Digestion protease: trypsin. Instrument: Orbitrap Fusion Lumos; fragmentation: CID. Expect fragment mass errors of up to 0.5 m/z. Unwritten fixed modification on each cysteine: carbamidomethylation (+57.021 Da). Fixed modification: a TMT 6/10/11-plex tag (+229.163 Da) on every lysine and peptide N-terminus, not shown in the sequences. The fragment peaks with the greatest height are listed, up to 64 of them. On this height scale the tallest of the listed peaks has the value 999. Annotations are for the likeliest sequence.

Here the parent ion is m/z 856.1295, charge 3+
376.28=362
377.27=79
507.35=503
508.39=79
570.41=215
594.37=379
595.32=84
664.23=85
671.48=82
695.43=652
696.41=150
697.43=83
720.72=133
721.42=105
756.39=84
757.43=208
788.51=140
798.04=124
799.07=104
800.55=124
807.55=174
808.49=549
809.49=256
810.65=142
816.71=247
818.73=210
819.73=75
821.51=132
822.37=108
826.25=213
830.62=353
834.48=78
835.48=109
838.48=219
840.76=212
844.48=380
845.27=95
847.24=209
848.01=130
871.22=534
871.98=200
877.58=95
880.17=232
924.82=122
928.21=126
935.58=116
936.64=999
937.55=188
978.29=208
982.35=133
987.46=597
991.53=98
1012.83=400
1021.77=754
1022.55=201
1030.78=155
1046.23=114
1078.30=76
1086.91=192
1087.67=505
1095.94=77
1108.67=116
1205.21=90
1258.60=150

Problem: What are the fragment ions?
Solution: y1 +K (376.28), y2 +M (507.35), y3 +S (594.37), y4 +T (695.43), y5 +I (808.49), y8 +NSV (1108.67), b3 +NII (570.41), b4 +T (671.48), b5 +E (800.55), b10 (1258.60), b14²⁺ (830.62), b15²⁺ +V (880.17), b16²⁺ +I (936.64), b17²⁺ +T (987.46), b18²⁺ +S (1030.78), b19²⁺ +M (1095.94), b14-H2O²⁺ (821.51), b15-H2O²⁺ (871.22), b18-H2O²⁺ (1021.77), y1+i (377.27), y2+i (508.39), y3+i (595.32), y4+i (696.41), y5+i (809.49)

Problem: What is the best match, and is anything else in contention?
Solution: NIITEGNGTESLNSVITSMK, 0.99